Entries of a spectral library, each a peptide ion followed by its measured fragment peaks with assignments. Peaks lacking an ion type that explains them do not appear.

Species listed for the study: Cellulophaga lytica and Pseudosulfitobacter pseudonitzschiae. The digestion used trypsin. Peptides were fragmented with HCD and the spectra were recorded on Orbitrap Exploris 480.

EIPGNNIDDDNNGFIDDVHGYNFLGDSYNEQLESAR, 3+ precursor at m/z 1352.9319
110.071 24 imm(H)
175.118 27 y1
215.139 100 a2
243.135 20 b2
269.124 51 internal PGN
333.188 41 y3
383.167 64 internal PGNN
462.231 30 y4
496.252 57 internal PGNNI
575.314 27 y5
611.279 68 internal PGNNID
703.371 25 y6
832.415 17 y7
946.456 30 y8
1050.479 46 y18²⁺
1100.016 34 y19²⁺
1157.539 18 y20²⁺
1196.557 67 y10
1215.030 29 b22²⁺
1215.534 54 b22²⁺ 13C
1271.572 17 y22²⁺
1368.604 77 y12
1373.631 18 b25²⁺
1374.129 59 b25²⁺ 13C
1481.676 23 y13
1628.778 15 y14
1660.198 17 y29²⁺
1660.711 57 y29²⁺ 13C
How sure: 99%